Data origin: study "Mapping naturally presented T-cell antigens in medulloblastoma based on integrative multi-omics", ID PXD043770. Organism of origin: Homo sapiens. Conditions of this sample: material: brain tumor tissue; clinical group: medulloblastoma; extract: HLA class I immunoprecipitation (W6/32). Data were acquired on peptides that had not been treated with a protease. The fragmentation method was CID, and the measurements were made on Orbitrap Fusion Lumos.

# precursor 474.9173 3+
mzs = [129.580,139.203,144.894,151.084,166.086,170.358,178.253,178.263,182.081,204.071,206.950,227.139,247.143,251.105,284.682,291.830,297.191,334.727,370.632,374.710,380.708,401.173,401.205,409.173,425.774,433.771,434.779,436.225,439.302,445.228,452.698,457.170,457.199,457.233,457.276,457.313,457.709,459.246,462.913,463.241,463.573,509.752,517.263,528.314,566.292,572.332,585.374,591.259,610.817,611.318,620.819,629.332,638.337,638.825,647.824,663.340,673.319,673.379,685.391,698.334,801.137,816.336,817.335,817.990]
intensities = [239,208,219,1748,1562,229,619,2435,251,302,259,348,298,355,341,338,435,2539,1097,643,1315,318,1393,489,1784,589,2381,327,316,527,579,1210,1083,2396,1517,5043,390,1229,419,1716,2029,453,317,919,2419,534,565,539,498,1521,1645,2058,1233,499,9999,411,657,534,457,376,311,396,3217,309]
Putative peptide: KYLEESTIRHF - near certain, 99%
Mods: none | Theoretical neutral mass: 1421.7303 Da | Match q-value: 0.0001 | From protein: Angiomotin-like protein 1 (AMOTL1, Q8IY63) | Species: Homo sapiens | Residues whose order the peaks leave open: R9-H10
Peak assignments:
647.824	y(10)++
566.292	y(9)++
629.332	b(10)++
620.819	b(10)-NH3++
166.086	y(1)
380.708	y(6)++
459.246	y(3)
572.332	y(4)
673.379	y(5)
445.228	y(7)++
638.825	y(10)-H2O++
509.752	y(8)++
663.340	b(5)
436.225	y(7)-H2O++
517.263	b(4)-NH3